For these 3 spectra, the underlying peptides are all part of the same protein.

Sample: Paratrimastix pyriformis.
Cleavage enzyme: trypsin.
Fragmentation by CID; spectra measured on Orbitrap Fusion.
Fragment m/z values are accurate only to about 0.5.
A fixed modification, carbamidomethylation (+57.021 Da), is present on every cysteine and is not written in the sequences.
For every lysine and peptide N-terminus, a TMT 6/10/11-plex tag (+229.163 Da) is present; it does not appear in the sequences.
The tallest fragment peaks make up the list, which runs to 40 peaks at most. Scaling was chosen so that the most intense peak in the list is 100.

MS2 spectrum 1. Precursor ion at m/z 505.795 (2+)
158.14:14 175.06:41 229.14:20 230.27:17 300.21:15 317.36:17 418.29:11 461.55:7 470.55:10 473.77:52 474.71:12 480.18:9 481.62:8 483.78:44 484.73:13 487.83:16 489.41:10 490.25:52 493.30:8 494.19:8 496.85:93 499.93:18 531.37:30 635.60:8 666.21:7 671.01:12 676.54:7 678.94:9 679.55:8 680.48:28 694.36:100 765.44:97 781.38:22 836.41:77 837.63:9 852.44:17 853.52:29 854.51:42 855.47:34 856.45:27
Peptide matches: {"STLYAAR": "99%"}
Annotated peaks: y1-NH3 = 158.14 | y1 = 175.06 | y2-NH3 = 229.14 | y3-NH3 = 300.21 | y3 or b1 = 317.36 | b2 = 418.29 | y4 = 480.18 | parent-H2O++ = 496.85 | b3 = 531.37 | y6 = 694.36 | b5 = 765.44 | b6 = 836.41

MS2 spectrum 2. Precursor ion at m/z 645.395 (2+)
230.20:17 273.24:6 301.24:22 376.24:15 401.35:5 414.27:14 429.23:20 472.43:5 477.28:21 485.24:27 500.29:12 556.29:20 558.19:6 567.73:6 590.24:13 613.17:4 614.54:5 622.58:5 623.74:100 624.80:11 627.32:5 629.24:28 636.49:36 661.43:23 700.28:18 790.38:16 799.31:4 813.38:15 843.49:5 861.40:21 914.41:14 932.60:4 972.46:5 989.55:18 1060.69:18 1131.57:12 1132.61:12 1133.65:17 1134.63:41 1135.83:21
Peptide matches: {"AQAEALTK": "99%"}
Annotated peaks: a1 = 273.24 | b1 = 301.24 | y1 = 376.24 | a2 = 401.35 | b2 = 429.23 | y2 = 477.28 | b3 = 500.29 | y3 = 590.24 | b4 = 629.24 | parent-H2O++ = 636.49 | y4 = 661.43 | b5 = 700.28 | y5 = 790.38 | b6 = 813.38 | y6-H2O = 843.49 | y6 = 861.40 | b7 = 914.41 | y7-NH3 = 972.46 | y7 = 989.55

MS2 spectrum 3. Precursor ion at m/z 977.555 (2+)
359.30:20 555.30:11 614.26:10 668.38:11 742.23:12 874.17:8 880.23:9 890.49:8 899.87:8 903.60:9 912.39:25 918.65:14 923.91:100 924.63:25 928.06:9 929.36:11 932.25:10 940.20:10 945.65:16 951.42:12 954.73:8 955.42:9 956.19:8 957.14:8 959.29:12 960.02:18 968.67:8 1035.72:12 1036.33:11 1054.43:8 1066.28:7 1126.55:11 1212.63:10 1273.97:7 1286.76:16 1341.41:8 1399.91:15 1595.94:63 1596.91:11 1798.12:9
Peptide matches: {"EPVICTIGIQPSALAR": "99%"}
Annotated peaks: y3 or b1 = 359.30 | b3 = 555.30 | y6 = 614.26 | b4 = 668.38 | y7 = 742.23 | y9 = 912.39 | b6 = 929.36 | parent-H2O++ = 968.67 | y11 = 1126.55 | b9 = 1212.63 | y12 = 1286.76 | y13 = 1399.91 | y15 = 1595.94 | y15 M+1 = 1596.91

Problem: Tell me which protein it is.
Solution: Mannose-1-phosphate guanylyltransferase (PAPYR_3504, A0ABQ8URW0).

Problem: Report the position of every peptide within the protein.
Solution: STLYAAR (152-158), EPVICTIGIQPSALAR (164-179), AQAEALTK (419-426).

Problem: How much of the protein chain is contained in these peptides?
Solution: 31 of the 482 residues, or 6%.